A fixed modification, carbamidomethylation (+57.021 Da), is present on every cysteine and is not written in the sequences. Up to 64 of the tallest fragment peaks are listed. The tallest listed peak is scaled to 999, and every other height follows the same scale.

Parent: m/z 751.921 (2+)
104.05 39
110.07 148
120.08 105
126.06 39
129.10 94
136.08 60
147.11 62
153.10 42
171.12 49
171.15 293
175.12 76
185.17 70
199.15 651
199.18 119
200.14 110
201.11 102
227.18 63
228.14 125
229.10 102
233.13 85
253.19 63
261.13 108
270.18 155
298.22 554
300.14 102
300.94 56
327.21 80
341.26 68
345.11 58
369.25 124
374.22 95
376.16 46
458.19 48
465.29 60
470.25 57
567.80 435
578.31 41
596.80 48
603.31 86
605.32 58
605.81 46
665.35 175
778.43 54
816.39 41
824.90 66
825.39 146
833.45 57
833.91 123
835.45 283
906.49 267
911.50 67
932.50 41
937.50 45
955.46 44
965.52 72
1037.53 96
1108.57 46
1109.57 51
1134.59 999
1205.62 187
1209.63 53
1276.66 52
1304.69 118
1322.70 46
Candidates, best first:
1. VVVAPMAGISNAAFR, probability 0.99
Mods: none
Elemental formula: C67H111N19O18S
Calculated monoisotopic mass: 1501.8075 Da
Intensity explained: 66%
Bonds covered: 10 of 14
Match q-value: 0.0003
Observed mass: 1501.827 Da
Order taken from the database: N11-F14
Peak labels:
1134.59 y11+
199.15 b2+
298.22 b3+
567.80 y11++
171.15 a2+
835.45 y8+
906.49 y9+
1205.62 y12+
665.35 y6+
270.18 internal-VVA
369.25 b4+
1304.69 y13+
120.08 imm F
229.10 internal-PM
201.11 internal-PM-CO
300.14 internal-APM
1037.53 y10+
603.31 y12++
175.12 y1+
341.26 a4+
470.25 internal-PMAGI
778.43 y7+
171.12 internal-VA
578.31 y5+
104.05 imm M

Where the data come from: The sample: material: bacterial cells; medium: meat simulation medium; time: exponential growth phase. Cleaved with trypsin. Acquisition: HCD on Q Exactive HF-X.